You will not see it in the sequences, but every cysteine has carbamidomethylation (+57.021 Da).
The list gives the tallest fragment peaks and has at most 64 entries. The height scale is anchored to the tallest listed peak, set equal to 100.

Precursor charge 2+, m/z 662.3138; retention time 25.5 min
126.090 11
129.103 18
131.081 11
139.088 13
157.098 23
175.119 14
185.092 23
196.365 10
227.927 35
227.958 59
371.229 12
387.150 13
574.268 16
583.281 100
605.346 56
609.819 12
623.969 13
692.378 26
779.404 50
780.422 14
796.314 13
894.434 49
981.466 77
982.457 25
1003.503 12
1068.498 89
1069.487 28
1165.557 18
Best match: SAPSSDSSPSFVR [confident, 99%]
Monoisotopic mass: 1322.6103 Da
Order taken from the database: S1-A2, P9-V12
Identified fragments:
ion	m/z
a2	131.081
int(PS-CO)	157.098
y1	175.119
int(PS)	185.092
int(PSSD)	387.150
y11-H2O++	574.268
y11++	583.281
y5	605.346
y6	692.378
y7	779.404
y8	894.434
y9	981.466
y10	1068.498
y11	1165.557

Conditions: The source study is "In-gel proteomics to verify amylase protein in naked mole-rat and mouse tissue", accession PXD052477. The study's record names Mus musculus and Heterocephalus glaber. Recorded for this sample: extract: in-gel tryptic digest. The protease used was trypsin. Acquisition details: instrument Orbitrap Exploris 480, fragmentation HCD.